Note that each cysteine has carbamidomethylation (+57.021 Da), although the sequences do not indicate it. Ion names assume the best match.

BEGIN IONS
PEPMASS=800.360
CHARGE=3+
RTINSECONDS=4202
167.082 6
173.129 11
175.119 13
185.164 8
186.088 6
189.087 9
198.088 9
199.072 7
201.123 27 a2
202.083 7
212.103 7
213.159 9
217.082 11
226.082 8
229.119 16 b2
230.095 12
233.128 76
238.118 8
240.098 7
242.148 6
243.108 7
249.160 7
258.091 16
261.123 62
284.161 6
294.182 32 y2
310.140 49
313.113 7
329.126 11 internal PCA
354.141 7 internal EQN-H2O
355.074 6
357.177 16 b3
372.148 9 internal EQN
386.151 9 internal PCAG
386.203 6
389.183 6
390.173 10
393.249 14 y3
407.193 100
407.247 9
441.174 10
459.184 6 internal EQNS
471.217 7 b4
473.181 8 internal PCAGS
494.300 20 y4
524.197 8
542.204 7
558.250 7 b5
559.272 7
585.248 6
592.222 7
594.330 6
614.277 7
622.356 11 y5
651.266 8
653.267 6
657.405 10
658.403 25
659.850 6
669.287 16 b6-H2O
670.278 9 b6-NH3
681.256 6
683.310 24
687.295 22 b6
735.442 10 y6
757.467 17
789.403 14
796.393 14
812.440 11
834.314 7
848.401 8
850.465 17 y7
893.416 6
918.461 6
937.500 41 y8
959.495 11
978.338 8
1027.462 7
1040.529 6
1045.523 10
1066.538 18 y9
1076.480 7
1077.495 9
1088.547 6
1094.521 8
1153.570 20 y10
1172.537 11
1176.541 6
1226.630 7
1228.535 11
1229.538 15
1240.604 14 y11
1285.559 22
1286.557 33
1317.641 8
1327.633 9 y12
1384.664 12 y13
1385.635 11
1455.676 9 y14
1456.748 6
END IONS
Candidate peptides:
1) VEQNSEPCAGSSSESDLQTVFK, probability 0.99
Calculated mass: 2398.0594 Da
Explained intensity: 30%

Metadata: Sampled organism(s): Homo sapiens. Sample details: strain: OSU-CLL; material: cells; treatment: alkyne-tagged analog 19; time: 2 h; extract: click-chemistry biotin azide streptavidin pull-down, tryptic digest. Digestion enzyme: trypsin. Tandem mass spectra were obtained on Orbitrap Fusion Lumos by means of HCD fragmentation.